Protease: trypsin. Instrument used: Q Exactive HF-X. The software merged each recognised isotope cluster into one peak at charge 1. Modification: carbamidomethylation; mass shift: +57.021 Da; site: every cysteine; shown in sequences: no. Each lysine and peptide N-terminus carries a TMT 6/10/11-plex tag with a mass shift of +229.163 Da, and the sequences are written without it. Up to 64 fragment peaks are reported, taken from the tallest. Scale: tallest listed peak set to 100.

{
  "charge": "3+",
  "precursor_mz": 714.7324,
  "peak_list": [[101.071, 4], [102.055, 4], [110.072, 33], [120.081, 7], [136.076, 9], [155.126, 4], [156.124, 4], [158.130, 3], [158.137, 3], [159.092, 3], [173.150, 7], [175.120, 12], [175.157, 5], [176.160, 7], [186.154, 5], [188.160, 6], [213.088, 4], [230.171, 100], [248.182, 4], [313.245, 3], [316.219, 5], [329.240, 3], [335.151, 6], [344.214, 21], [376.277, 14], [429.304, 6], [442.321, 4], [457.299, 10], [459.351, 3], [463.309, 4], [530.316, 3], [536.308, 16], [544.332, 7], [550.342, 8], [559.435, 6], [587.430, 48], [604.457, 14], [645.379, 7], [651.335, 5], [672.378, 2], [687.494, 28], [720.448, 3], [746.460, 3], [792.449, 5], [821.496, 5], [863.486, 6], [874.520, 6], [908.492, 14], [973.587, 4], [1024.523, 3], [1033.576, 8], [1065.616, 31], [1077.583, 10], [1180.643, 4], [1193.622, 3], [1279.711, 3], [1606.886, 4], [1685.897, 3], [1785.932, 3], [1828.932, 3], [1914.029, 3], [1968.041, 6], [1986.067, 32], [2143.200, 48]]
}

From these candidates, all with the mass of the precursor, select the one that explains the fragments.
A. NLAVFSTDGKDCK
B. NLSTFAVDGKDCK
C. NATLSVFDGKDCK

Select B (NLSTFAVDGKDCK). Number of matched b and y ions: 10 for A, 15 for B and 8 for C.

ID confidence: 99%
Peak annotations:
imm F 120.081
tag ion 230.171
a1 316.219
b1 344.214
y1 376.277
a2 429.304
b2 457.299
internal-DGK 530.316
y2 536.308
b3 544.332
b4 645.379
y3 651.335
b5 792.449
b6 863.486
y5 1065.616
b8 1077.583
y6 1180.643
y7 1279.711
b11 1606.886
y11 1685.897